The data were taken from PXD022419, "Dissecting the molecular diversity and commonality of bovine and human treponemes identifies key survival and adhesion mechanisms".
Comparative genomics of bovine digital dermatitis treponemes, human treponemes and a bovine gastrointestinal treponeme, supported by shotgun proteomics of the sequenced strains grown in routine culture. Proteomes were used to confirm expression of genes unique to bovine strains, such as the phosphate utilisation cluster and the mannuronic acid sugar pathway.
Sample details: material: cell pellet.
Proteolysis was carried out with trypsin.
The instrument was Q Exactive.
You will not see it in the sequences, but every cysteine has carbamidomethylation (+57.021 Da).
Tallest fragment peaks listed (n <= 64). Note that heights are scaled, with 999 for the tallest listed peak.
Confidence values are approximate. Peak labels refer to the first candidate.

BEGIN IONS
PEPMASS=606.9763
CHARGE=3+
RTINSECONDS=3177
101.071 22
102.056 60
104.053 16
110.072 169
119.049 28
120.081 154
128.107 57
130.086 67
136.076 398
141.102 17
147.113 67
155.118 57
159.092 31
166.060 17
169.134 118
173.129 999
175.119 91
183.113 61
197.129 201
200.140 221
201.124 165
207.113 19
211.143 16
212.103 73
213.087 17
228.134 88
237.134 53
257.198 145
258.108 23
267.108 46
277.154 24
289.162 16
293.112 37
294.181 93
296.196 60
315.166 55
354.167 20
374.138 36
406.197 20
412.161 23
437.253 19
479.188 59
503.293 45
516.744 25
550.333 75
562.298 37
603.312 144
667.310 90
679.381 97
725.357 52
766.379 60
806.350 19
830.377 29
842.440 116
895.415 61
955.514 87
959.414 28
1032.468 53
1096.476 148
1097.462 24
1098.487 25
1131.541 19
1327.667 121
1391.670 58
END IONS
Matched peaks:
147.113: y1
294.181: y2
667.310: y5
830.377: y6
959.414: y7
1096.476: y8
1391.670: y11
201.124: b2
315.166: b3
130.086: y1-NH3
277.154: y2-NH3
406.197: y3-NH3
603.312: y5-CH4SO
766.379: y6-CH4SO
895.415: y7-CH4SO
1131.541: y9-CH4SO
1327.667: y11-CH4SO
183.113: b2-H2O
173.129: a2
169.134: PV-CO internal
197.129: PV internal
200.140: LN-CO internal
211.143: LP internal
228.134: LN internal
237.134: VH internal
267.108: HE internal
293.112: EY internal
296.196: PVV internal
374.138: PM(ox)E internal
562.298: PVVHE internal
725.357: PVVHEY internal
102.056: imm E
104.053: imm M
110.072: imm H
120.081: imm F
136.076: imm Y
Ranked matches:
  SLNLPVVHEYPM(ox)EFK 99%
Mods: oxidation on M12
Molecular formula: C84H127N19O24S
Calculated mass: 1817.9022 Da
Intensity explained: 76%
Cleavages seen: 9 of 14
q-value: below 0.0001
Neutral mass: 1817.907 Da
Residues the ladder does not order: S1-L2, P5-V7, P11-E13